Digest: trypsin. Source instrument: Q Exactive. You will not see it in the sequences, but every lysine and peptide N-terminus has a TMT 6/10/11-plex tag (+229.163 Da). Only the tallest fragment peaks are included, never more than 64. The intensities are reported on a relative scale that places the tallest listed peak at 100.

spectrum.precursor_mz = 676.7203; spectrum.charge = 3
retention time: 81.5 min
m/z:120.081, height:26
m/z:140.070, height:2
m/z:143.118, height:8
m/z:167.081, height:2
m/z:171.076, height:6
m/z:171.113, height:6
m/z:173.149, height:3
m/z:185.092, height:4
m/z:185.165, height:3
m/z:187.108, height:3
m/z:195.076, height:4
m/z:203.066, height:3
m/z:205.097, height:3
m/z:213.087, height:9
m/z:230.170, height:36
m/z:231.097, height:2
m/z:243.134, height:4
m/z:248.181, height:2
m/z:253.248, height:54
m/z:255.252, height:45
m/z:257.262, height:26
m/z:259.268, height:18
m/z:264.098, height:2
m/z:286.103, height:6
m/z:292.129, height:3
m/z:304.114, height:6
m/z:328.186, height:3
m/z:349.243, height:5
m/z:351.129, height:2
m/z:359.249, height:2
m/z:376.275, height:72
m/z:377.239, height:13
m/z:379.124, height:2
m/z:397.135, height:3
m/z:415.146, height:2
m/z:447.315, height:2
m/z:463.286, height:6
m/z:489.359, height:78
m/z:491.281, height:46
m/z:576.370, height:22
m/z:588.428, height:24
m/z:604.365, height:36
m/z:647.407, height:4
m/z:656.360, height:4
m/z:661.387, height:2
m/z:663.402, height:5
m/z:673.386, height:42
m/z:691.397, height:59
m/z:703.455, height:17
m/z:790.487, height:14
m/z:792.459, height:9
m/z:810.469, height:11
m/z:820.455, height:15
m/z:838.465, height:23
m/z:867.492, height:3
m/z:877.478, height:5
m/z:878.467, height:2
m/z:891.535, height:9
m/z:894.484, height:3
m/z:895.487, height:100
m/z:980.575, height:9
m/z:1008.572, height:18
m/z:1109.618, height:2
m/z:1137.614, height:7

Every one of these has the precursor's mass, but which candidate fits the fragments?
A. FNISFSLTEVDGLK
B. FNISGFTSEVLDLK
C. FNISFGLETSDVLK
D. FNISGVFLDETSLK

Answer: C, FNISFGLETSDVLK. How many b and y ions does each candidate match? 7 for A, 7 for B, 14 for C and 6 for D.

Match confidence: confident, 99%
Fragment matches:
immonium F: 120.08
internal GL-CO: 143.12
internal GL: 171.11
internal SD: 203.07
internal FG: 205.10
internal ET-H2O: 213.09
intact tag: 230.17
internal ET: 231.10
internal LE: 243.13
internal TSD-H2O: 286.10
internal SFG: 292.13
internal TSD: 304.11
internal DVL: 328.19
a1: 349.24
y1-NH3: 359.25
y1: 376.28
b1: 377.24
a2: 463.29
y2: 489.36
b2: 491.28
a3: 576.37
y3: 588.43
b3: 604.37
a4: 663.40
b4-H2O: 673.39
b4: 691.40
y4: 703.46
y5: 790.49
a5: 810.47
b5-H2O: 820.46
b5: 838.47
a6: 867.49
b6-H2O: 877.48
b6-NH3: 878.47
y6: 891.54
b6: 895.49
a7: 980.58
b7: 1008.57
a8: 1109.62
b8: 1137.61